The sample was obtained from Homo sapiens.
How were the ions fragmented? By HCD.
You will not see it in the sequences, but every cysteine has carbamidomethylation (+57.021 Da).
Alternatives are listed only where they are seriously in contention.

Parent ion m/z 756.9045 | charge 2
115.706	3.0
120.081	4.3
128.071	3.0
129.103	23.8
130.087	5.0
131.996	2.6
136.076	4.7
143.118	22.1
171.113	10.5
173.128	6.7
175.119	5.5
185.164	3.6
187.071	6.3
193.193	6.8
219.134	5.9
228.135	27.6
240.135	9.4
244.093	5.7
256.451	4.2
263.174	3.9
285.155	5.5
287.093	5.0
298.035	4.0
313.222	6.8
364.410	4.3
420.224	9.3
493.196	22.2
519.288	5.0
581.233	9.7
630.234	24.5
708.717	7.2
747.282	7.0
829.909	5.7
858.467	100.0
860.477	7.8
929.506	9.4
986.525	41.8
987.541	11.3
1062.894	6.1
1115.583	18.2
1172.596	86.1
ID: GLGIGEGAPEIVTGSR (prob. 0.99)
Explained intensity: 62% | Backbone bonds with an ion: 10 of 15 | From protein: Dynein axonemal assembly factor 10 (DNAAF10, Q96MX6) | Position in protein: 122-137 | Neutral mass: 1511.794 Da
Identified fragments:
m/z 175.119: y1 +R
m/z 420.224: y4 +TGS
m/z 519.288: y5 +V
m/z 858.467: y8 +PEI
m/z 929.506: y9 +A
m/z 986.525: y10 +G
m/z 1115.583: y11 +E
m/z 1172.596: y12 +G
m/z 171.113: b2 +GL
m/z 228.135: b3 +G
m/z 143.118: a2
m/z 187.071: internal-GE
m/z 244.093: internal-GEG